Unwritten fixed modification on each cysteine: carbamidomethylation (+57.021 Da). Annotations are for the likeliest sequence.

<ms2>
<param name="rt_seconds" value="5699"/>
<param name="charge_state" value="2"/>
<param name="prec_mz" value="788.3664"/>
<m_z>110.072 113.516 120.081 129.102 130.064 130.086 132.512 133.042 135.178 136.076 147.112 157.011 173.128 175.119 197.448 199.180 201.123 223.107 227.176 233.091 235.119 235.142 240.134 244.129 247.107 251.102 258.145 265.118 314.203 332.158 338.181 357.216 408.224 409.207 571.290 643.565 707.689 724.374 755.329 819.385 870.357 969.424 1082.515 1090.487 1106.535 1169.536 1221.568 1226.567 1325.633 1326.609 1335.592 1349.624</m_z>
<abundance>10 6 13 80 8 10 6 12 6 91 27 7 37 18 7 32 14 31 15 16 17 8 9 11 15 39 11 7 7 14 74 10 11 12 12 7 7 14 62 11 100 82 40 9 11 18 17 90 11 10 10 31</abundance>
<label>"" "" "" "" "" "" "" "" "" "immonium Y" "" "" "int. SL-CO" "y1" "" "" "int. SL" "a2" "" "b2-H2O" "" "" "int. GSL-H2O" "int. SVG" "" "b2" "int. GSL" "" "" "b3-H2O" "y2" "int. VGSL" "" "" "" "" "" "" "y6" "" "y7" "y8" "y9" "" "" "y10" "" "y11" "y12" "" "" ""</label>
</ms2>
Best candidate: YSVGSLVDSQSDYR
Est. probability: 99%
Alternatives: none found
PTMs: none; Elemental formula: C67H102N18O26; Calculated mass: 1574.7213 Da; Share of listed intensity explained: 63%; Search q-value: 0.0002; Protein: Liprin-alpha-2 (Ppfia2, Q8BSS9); Species: Mus musculus; Precursor neutral mass: 1574.718 Da; Order taken from the database: Y1-S2, S9-D12

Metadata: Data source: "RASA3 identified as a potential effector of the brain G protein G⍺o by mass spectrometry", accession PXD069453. The sample analysed here came from Mus musculus. Experimental condition: material: whole brain lysate immunoprecipitate; treatment: anti-Gαo IP, GTPγS; dose: 100 µM nucleotide; extract: gel plug in-gel tryptic digest. Proteins were proteolysed with trypsin. Instrument and fragmentation method: Q Exactive Plus, HCD.